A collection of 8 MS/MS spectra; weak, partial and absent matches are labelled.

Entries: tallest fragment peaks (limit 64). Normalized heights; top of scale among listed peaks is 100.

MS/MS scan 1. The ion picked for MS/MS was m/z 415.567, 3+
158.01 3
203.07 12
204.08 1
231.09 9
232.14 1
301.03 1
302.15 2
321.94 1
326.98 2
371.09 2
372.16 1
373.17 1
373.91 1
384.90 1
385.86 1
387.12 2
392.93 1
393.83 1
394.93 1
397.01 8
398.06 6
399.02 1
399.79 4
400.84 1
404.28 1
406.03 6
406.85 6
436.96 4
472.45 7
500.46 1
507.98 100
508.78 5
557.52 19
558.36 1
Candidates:
1. MVAAVAC(+57.02)AKVPK: good
Calculated monoisotopic mass: 1243.6781 Da; Matched intensity: 68%; Organism: Mus musculus; Order not fixed by the main ion series: A6-K12
Fragment annotation:
158.01 3 ?
203.07 12 a2
204.08 1 ?
231.09 9 b2
232.14 1 ?
301.03 1 ?
302.15 2 ?
321.94 1 ?
326.98 2 ?
371.09 2 ?
372.16 1 ?
373.17 1 ?
373.91 1 ?
384.90 1 ?
385.86 1 ?
387.12 2 y7++
392.93 1 ?
393.83 1 ?
394.93 1 ?
397.01 8 ?
398.06 6 ?
399.02 1 ?
399.79 4 ?
400.84 1 ?
404.28 1 ?
406.03 6 ?
406.85 6 ?
436.96 4 y8++
472.45 7 ?
500.46 1 ?
507.98 100 y10++
508.78 5 ?
557.52 19 y11++
558.36 1 ?

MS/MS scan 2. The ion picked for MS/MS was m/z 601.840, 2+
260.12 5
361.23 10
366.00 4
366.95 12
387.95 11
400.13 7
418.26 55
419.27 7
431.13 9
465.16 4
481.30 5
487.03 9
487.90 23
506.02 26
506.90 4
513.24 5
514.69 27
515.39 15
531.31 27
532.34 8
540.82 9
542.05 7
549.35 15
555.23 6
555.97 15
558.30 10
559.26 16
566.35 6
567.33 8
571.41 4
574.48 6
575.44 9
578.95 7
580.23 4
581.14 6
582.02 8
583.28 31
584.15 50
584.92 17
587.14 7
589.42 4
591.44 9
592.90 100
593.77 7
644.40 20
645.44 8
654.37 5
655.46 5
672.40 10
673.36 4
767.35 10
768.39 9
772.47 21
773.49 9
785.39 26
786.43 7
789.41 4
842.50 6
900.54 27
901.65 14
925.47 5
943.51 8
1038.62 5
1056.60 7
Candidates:
1. SSQQQLLGTLK: firm
Calculated monoisotopic mass: 1201.6667 Da; Matched intensity: 54%; Organism: Mus musculus; Order not fixed by the main ion series: S2-Q3
Fragment annotation:
260.12 5 y2
361.23 10 y3
366.00 4 ?
366.95 12 ?
387.95 11 ?
400.13 7 ?
418.26 55 y4
419.27 7 y4 isotope
431.13 9 b4
465.16 4 ?
481.30 5 ?
487.03 9 ?
487.90 23 ?
506.02 26 ?
506.90 4 ?
513.24 5 y5-H2O
514.69 27 ?
515.39 15 ?
531.31 27 y5
532.34 8 y5 isotope
540.82 9 ?
542.05 7 ?
549.35 15 y10-H2O++
555.23 6 ?
555.97 15 ?
558.30 10 y10++
559.26 16 b5
566.35 6 ?
567.33 8 ?
571.41 4 ?
574.48 6 ?
575.44 9 ?
578.95 7 ?
580.23 4 ?
581.14 6 ?
582.02 8 ?
583.28 31 ?
584.15 50 ?
584.92 17 ?
587.14 7 ?
589.42 4 ?
591.44 9 ?
592.90 100 p-H2O++
593.77 7 ?
644.40 20 y6
645.44 8 y6 isotope
654.37 5 b6-H2O
655.46 5 ?
672.40 10 b6
673.36 4 b6 isotope
767.35 10 b7-H2O
768.39 9 ?
772.47 21 y7
773.49 9 y7 isotope
785.39 26 b7
786.43 7 b7 isotope
789.41 4 ?
842.50 6 b8
900.54 27 y8
901.65 14 y8 isotope
925.47 5 b9-H2O
943.51 8 b9
1038.62 5 b10-H2O
1056.60 7 b10

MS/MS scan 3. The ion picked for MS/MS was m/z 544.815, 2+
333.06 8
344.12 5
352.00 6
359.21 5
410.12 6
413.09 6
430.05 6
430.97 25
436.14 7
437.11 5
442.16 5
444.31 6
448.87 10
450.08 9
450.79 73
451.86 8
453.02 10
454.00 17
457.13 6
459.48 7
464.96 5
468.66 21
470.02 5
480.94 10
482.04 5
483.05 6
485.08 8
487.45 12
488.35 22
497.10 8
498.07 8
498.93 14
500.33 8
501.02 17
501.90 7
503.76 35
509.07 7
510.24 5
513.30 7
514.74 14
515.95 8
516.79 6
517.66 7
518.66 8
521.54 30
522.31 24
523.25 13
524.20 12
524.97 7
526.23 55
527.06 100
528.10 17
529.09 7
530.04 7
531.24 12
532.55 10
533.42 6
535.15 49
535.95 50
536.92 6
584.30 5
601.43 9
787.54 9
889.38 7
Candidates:
1. IGMSVNALRK: good
Calculated monoisotopic mass: 1087.6172 Da; Matched intensity: 11%; Organism: Mus musculus; Order not fixed by the main ion series: I1-M3, S4-V5, A7-K10
Fragment annotation:
333.06 8 ?
344.12 5 ?
352.00 6 ?
359.21 5 ?
410.12 6 ?
413.09 6 ?
430.05 6 ?
430.97 25 ?
436.14 7 ?
437.11 5 ?
442.16 5 ?
444.31 6 ?
448.87 10 ?
450.08 9 ?
450.79 73 ?
451.86 8 ?
453.02 10 ?
454.00 17 ?
457.13 6 ?
459.48 7 ?
464.96 5 ?
468.66 21 ?
470.02 5 ?
480.94 10 ?
482.04 5 ?
483.05 6 ?
485.08 8 ?
487.45 12 y4
488.35 22 b5 or y9++
497.10 8 ?
498.07 8 ?
498.93 14 ?
500.33 8 ?
501.02 17 ?
501.90 7 ?
503.76 35 ?
509.07 7 ?
510.24 5 ?
513.30 7 ?
514.74 14 ?
515.95 8 ?
516.79 6 ?
517.66 7 ?
518.66 8 ?
521.54 30 ?
522.31 24 ?
523.25 13 ?
524.20 12 ?
524.97 7 ?
526.23 55 ?
527.06 100 ?
528.10 17 ?
529.09 7 ?
530.04 7 ?
531.24 12 ?
532.55 10 ?
533.42 6 ?
535.15 49 ?
535.95 50 p-H2O++
536.92 6 ?
584.30 5 ?
601.43 9 y5
787.54 9 y7
889.38 7 ?

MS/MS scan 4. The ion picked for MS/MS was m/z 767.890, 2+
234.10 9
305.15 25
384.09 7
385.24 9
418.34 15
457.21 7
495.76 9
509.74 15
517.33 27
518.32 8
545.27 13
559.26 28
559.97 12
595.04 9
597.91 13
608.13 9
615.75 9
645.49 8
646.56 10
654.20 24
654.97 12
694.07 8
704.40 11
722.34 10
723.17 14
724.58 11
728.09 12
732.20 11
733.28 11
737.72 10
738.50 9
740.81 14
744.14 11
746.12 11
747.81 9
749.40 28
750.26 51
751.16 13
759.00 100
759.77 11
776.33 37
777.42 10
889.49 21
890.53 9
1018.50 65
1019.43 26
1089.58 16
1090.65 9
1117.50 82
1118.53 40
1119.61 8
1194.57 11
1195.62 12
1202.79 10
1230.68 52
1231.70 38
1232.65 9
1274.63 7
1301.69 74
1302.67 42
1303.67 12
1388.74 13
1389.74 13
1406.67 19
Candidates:
1. ARIC(+57.02)C(+57.02)DLEVLASK: firm
Calculated monoisotopic mass: 1533.7643 Da; Matched intensity: 62%; Organism: Mus musculus; Order not fixed by the main ion series: A1-I3, C4-D6
Fragment annotation:
234.10 9 y2
305.15 25 y3
384.09 7 ?
385.24 9 ?
418.34 15 y4
457.21 7 ?
495.76 9 ?
509.74 15 ?
517.33 27 y5
518.32 8 y5 isotope
545.27 13 ?
559.26 28 b9++
559.97 12 ?
595.04 9 ?
597.91 13 y10++
608.13 9 ?
615.75 9 ?
645.49 8 y11-H2O++
646.56 10 ?
654.20 24 ?
654.97 12 ?
694.07 8 ?
704.40 11 ?
722.34 10 ?
723.17 14 ?
724.58 11 ?
728.09 12 ?
732.20 11 ?
733.28 11 ?
737.72 10 ?
738.50 9 ?
740.81 14 ?
744.14 11 ?
746.12 11 ?
747.81 9 ?
749.40 28 ?
750.26 51 ?
751.16 13 ?
759.00 100 p-H2O++
759.77 11 ?
776.33 37 b6
777.42 10 b6 isotope
889.49 21 b7
890.53 9 b7 isotope
1018.50 65 b8
1019.43 26 b8 isotope
1089.58 16 a9
1090.65 9 ?
1117.50 82 b9
1118.53 40 b9 isotope
1119.61 8 ?
1194.57 11 y10
1195.62 12 ?
1202.79 10 ?
1230.68 52 b10
1231.70 38 b10 isotope
1232.65 9 ?
1274.63 7 ?
1301.69 74 b11
1302.67 42 b11 isotope
1303.67 12 ?
1388.74 13 b12
1389.74 13 b12 isotope
1406.67 19 ?

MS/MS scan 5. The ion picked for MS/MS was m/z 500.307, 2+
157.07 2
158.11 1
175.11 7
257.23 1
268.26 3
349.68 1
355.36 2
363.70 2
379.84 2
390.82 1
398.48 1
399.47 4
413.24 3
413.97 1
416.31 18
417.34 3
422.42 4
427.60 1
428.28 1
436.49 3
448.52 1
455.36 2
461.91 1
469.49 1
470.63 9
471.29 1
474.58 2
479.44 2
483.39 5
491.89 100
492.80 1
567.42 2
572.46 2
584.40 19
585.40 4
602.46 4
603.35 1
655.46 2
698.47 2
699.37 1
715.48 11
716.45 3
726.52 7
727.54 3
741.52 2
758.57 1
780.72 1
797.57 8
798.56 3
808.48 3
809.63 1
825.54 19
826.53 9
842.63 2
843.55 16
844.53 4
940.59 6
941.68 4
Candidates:
1. RKLGEAAVR: firm
Calculated monoisotopic mass: 998.5985 Da; Matched intensity: 41%; Organism: Mus musculus; Order not fixed by the main ion series: G4-E5
Fragment annotation:
157.07 2 ?
158.11 1 ?
175.11 7 y1
257.23 1 ?
268.26 3 b2-NH3
349.68 1 ?
355.36 2 ?
363.70 2 ?
379.84 2 ?
390.82 1 ?
398.48 1 ?
399.47 4 ?
413.24 3 ?
413.97 1 ?
416.31 18 y4
417.34 3 y4 isotope
422.42 4 y8++
427.60 1 ?
428.28 1 ?
436.49 3 ?
448.52 1 ?
455.36 2 ?
461.91 1 ?
469.49 1 ?
470.63 9 ?
471.29 1 ?
474.58 2 ?
479.44 2 ?
483.39 5 ?
491.89 100 ?
492.80 1 ?
567.42 2 b5-NH3
572.46 2 ?
584.40 19 b5
585.40 4 ?
602.46 4 y6
603.35 1 y6 isotope
655.46 2 ?
698.47 2 ?
699.37 1 ?
715.48 11 y7
716.45 3 y7 isotope
726.52 7 b7
727.54 3 b7 isotope
741.52 2 ?
758.57 1 ?
780.72 1 ?
797.57 8 a8
798.56 3 ?
808.48 3 b8-NH3
809.63 1 b8-NH3 isotope
825.54 19 b8
826.53 9 ?
842.63 2 ?
843.55 16 y8
844.53 4 y8 isotope
940.59 6 ?
941.68 4 ?

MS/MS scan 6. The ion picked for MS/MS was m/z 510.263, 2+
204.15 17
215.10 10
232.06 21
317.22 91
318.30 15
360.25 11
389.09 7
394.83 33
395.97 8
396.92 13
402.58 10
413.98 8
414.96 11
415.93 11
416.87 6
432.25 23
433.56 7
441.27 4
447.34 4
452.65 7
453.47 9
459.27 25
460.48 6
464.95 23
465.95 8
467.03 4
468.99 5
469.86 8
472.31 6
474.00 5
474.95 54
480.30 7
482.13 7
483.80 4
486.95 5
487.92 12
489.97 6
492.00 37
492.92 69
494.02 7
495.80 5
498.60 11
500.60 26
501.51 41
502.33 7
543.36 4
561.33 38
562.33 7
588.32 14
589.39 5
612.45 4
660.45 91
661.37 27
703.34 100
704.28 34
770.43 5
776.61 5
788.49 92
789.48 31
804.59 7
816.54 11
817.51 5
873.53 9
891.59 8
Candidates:
1. AC(+57.02)KVEDLGK: firm
Calculated monoisotopic mass: 1018.5117 Da; Matched intensity: 66%; Organism: Mus musculus; Order not fixed by the main ion series: none
Fragment annotation:
204.15 17 y2 or a2
215.10 10 b2-NH3
232.06 21 b2
317.22 91 y3
318.30 15 ?
360.25 11 b3
389.09 7 ?
394.83 33 y7++
395.97 8 ?
396.92 13 ?
402.58 10 ?
413.98 8 ?
414.96 11 ?
415.93 11 ?
416.87 6 ?
432.25 23 y4
433.56 7 ?
441.27 4 b4-H2O
447.34 4 ?
452.65 7 ?
453.47 9 ?
459.27 25 b4
460.48 6 ?
464.95 23 ?
465.95 8 ?
467.03 4 ?
468.99 5 ?
469.86 8 ?
472.31 6 ?
474.00 5 ?
474.95 54 y8++
480.30 7 ?
482.13 7 ?
483.80 4 ?
486.95 5 ?
487.92 12 ?
489.97 6 ?
492.00 37 ?
492.92 69 ?
494.02 7 ?
495.80 5 ?
498.60 11 ?
500.60 26 ?
501.51 41 p-H2O++
502.33 7 ?
543.36 4 y5-H2O
561.33 38 y5
562.33 7 y5 isotope
588.32 14 b5
589.39 5 b5 isotope
612.45 4 ?
660.45 91 y6
661.37 27 y6 isotope
703.34 100 b6
704.28 34 b6 isotope
770.43 5 y7-H2O
776.61 5 ?
788.49 92 y7
789.48 31 y7 isotope
804.59 7 ?
816.54 11 b7
817.51 5 b7 isotope
873.53 9 b8
891.59 8 ?

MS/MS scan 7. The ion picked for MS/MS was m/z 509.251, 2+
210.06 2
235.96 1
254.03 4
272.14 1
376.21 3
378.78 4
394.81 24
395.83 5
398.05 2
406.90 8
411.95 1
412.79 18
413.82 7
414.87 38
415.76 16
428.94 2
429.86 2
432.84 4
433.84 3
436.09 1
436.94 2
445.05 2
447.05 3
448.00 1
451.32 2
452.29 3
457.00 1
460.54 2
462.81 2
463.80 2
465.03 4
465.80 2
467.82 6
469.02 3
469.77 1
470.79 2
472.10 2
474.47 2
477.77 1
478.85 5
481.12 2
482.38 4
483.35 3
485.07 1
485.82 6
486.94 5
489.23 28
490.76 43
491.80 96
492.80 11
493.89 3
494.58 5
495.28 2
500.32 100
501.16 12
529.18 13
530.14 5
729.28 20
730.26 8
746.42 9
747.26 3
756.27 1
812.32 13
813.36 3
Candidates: no reliable match

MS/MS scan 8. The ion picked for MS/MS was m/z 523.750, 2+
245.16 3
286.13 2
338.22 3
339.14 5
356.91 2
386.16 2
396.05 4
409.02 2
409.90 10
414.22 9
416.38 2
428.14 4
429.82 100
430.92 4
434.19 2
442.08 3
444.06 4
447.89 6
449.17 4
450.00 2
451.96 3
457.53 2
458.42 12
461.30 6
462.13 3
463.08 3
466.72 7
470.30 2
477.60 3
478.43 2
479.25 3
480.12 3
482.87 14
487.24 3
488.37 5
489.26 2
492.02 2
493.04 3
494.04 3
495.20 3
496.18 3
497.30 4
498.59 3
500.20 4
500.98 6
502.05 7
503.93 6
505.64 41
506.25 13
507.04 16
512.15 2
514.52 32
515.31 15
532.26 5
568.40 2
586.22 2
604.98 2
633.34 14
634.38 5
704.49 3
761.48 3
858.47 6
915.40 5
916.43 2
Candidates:
1. MGPGATAGGAEK: good
Calculated monoisotopic mass: 1045.4862 Da; Matched intensity: 47%; Organism: Mus musculus; Order not fixed by the main ion series: G8-K12
Fragment annotation:
245.16 3 ?
286.13 2 b3
338.22 3 ?
339.14 5 ?
356.91 2 ?
386.16 2 ?
396.05 4 ?
409.02 2 ?
409.90 10 ?
414.22 9 b5
416.38 2 ?
428.14 4 ?
429.82 100 y10++
430.92 4 ?
434.19 2 ?
442.08 3 ?
444.06 4 ?
447.89 6 ?
449.17 4 ?
450.00 2 ?
451.96 3 ?
457.53 2 ?
458.42 12 y11++
461.30 6 y5
462.13 3 ?
463.08 3 ?
466.72 7 ?
470.30 2 ?
477.60 3 ?
478.43 2 ?
479.25 3 ?
480.12 3 ?
482.87 14 ?
487.24 3 a6
488.37 5 ?
489.26 2 ?
492.02 2 ?
493.04 3 ?
494.04 3 ?
495.20 3 ?
496.18 3 ?
497.30 4 b6-H2O
498.59 3 ?
500.20 4 ?
500.98 6 ?
502.05 7 ?
503.93 6 ?
505.64 41 ?
506.25 13 ?
507.04 16 ?
512.15 2 ?
514.52 32 p-H2O++
515.31 15 ?
532.26 5 y6
568.40 2 ?
586.22 2 b7
604.98 2 ?
633.34 14 y7
634.38 5 y7 isotope
704.49 3 y8
761.48 3 y9
858.47 6 y10
915.40 5 y11
916.43 2 y11 isotope

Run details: Sample species: Mus musculus. Protein cleavage by trypsin. Low-resolution MS/MS; allow 0.5 m/z on fragment masses.